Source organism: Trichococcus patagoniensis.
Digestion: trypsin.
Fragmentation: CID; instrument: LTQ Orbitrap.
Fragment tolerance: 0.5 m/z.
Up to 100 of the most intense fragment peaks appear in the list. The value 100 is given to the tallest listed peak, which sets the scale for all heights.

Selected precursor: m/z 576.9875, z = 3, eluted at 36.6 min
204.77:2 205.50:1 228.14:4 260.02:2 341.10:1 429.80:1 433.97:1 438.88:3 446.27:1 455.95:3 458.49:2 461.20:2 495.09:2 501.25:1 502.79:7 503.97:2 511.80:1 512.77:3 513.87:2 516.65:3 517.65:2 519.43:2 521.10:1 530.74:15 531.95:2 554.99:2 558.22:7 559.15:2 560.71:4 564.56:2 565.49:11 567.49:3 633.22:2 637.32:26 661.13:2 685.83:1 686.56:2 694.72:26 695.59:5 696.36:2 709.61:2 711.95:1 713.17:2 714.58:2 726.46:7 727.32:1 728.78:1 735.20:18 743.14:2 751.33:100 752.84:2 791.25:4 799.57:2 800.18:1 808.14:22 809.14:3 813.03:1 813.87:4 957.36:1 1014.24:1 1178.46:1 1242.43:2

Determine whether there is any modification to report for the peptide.
No, nothing to report.

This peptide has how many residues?
Its length is 16 residues.

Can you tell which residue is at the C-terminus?
Lysine [K].

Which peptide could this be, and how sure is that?
INLDGSIEDVAVKDLK (0.99)

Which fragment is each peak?
m/z 260.02: y(2)
m/z 565.49: y(10)^2
m/z 637.32: y(12)^2
m/z 694.72: y(13)^2
m/z 751.33: y(14)^2
m/z 808.14: y(15)^2
m/z 228.14: b(2)
m/z 455.95: b(4)
m/z 735.20: b(14)^2
m/z 438.88: b(4)-NH3

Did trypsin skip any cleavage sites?
1 altogether: after K13.

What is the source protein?
Cd2+/Zn2+-exporting ATPase (C8U37_105125, A0A2T5IN32), residues 125 to 140.

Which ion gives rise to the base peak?
m/z: 751.33 | Ion: y(14)^2 | Description: the last 14 residues (LDGSIEDVAVKDLK), charge 2+

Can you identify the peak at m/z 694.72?
The peak at m/z 694.72 belongs to y(13)^2, i.e. the last 13 residues (DGSIEDVAVKDLK), charge 2+.